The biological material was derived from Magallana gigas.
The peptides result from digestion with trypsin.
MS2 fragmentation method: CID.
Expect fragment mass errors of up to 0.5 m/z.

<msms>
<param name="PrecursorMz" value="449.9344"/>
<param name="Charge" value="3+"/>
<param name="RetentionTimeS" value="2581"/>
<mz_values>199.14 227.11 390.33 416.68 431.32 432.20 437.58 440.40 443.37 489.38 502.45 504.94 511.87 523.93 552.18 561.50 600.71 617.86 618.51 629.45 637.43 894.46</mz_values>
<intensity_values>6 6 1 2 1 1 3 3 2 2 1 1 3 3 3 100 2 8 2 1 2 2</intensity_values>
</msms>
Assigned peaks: {"390.33": "y3 +NEK", "489.38": "y4 +V", "894.46": "y7 +YEL", "511.87": "y8++ +K", "561.50": "y9++ +V", "617.86": "y10++ +I", "227.11": "b2 +LI", "437.58": "b4-NH3", "199.14": "a2"}
Possible sequences:
#1 LIVKYELVNEK 99%
Mods: none
Formula: C63H106N14O18
Calculated monoisotopic mass: 1346.7810 Da
Precursor error: +0.3 ppm
Cleavages seen: 6 of 10
Order not fixed by the main ion series: Y5-L7, N9-K11